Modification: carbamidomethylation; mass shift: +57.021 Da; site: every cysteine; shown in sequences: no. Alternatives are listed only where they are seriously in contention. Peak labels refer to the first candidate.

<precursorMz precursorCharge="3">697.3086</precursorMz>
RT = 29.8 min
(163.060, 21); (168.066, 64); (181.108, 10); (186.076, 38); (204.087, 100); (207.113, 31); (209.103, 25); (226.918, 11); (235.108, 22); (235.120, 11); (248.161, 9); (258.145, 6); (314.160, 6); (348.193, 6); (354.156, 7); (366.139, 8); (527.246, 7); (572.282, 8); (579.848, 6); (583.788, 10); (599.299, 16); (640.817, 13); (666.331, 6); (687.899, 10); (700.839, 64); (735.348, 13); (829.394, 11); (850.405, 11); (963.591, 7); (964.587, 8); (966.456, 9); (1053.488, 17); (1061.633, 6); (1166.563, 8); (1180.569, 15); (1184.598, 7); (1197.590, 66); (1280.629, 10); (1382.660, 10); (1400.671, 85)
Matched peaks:
- HexNAc-2H2O oxonium, 168.066
- HexNAc-H2O oxonium, 186.076
- HexNAc oxonium, 204.087
- a2, 207.113
- b2, 235.108
- y2, 248.161
- b3, 348.193
- HexHexNAc oxonium, 366.139
- b5, 572.282
- Y0++, 599.299
- Y1++, 700.839
- b6, 735.348
- y7, 850.405
- Y0, 1197.590
- Y1, 1400.671
Peptide: SFLSHYN[Glycan:HexNAc2Hex3]TTK - 0.90
Calculated monoisotopic mass: 2088.8998 Da
Mass error: +2.0 ppm
Matched intensity: 68%
Protein match: Na+/K+ ATPase beta subunit (A4LAB0)
Precursor neutral mass: 2088.904 Da
Stretches of unproven order: S1-F2, S4-H5, N7-T8, T9-K10

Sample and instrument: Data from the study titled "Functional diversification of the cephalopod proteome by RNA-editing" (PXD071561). Sample origin: Doryteuthis pealeii. Peptides were generated by digestion with trypsin. Precursors were fragmented using HCD; instrument: Orbitrap Exploris 480.